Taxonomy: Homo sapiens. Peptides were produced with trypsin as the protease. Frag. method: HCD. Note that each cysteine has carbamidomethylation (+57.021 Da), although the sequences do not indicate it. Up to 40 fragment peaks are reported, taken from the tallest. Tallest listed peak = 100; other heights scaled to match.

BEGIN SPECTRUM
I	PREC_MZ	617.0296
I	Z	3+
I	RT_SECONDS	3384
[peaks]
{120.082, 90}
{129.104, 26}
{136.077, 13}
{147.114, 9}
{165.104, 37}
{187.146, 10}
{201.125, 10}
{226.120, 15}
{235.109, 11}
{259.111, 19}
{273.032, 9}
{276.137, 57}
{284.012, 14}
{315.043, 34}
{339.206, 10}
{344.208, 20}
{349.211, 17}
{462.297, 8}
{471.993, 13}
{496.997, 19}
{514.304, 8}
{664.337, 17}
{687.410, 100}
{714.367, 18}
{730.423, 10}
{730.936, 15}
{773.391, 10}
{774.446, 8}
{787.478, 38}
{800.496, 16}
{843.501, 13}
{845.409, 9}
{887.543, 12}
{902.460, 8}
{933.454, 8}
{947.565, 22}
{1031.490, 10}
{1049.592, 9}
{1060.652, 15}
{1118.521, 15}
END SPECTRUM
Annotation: 687.410 = y6 | 120.082 = F immonium | 276.137 = b2 | 787.478 = y14(2+) | 129.104 = y1-H2O | 947.565 = y8 | 344.208 = y6(2+) | 259.111 = b2-NH3 | 349.211 = y3 | 800.496 = y7 | 226.120 = int(PQ) | 1060.652 = y9 | 730.936 = y13(2+) | 339.206 = int(IPQ) | 201.125 = int(LS) | 1049.592 = b9 | 147.114 = y1 | 462.297 = y4
Plausible peptides:
- FQLSGQKLFIPQITTK [99%]
PTMs: none; Formula: C87H141N21O23; Calculated mass: 1848.0509 Da; Error: +8.7 ppm; Matched intensity: 62%; Bond coverage: 9 of 15